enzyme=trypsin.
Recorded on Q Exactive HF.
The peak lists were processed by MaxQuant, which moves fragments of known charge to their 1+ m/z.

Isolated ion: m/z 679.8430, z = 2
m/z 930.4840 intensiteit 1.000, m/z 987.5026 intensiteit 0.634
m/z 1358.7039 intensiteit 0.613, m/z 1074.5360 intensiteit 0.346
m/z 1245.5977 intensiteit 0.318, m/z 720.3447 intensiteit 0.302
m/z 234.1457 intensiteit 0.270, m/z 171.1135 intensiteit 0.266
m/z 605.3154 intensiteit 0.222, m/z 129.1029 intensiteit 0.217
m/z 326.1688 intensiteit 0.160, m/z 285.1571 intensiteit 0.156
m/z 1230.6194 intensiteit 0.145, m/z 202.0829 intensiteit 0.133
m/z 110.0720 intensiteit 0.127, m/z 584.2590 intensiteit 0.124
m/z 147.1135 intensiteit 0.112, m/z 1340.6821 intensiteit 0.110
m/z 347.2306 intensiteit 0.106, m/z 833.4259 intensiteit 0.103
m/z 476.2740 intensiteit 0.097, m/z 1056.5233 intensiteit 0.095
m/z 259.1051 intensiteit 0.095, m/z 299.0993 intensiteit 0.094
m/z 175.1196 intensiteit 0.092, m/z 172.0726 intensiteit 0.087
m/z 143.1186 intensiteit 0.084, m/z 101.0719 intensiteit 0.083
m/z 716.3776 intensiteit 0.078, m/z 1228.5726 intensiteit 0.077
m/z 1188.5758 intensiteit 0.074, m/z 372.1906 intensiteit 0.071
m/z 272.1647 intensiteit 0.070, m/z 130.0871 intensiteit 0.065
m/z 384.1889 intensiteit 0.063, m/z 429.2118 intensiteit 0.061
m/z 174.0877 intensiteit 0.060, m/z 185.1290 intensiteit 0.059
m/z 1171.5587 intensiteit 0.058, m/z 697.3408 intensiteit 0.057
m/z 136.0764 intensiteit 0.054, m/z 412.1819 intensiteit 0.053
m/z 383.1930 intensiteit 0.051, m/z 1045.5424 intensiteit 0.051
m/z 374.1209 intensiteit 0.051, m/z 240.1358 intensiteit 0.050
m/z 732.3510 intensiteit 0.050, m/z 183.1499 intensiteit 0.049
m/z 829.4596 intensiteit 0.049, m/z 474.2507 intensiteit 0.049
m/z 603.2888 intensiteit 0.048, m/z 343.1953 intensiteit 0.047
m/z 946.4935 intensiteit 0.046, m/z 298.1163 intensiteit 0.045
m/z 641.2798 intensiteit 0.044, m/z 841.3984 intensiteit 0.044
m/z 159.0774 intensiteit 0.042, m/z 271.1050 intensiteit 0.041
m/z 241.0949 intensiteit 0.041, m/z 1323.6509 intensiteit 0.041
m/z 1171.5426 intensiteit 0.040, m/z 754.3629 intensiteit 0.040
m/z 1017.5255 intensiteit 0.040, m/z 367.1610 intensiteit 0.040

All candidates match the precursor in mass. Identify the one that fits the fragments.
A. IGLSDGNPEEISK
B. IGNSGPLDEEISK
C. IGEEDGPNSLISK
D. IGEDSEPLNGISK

Candidate B. A count of matched b and y ions gives 9 for A, 16 for B, 7 for C and 7 for D.

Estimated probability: 99%
What each peak is: 930.4840 y8, 987.5026 y9, 1074.5360 y10, 1245.5977 y12, 720.3447 y6, 234.1457 y2, 171.1135 b2, 605.3154 y5, 129.1029 y1-H2O, 285.1571 b3, 202.0829 internal-NS, 584.2590 internal-PLDEE, 147.1135 y1, 347.2306 y3, 833.4259 y7, 476.2740 y4, 1056.5233 y10-H2O, 259.1051 internal-GNS, 172.0726 internal-GN, 143.1186 a2, 1228.5726 y12-NH3, 1188.5758 y11, 372.1906 b4, 130.0871 y1-NH3, 429.2118 b5, 174.0877 internal-NS-CO, 697.3408 internal-PLDEEI, 412.1819 b5-NH3, 383.1930 internal-GPLD, 374.1209 internal-DEE, 241.0949 internal-GNS-H2O, 1171.5426 y11-NH3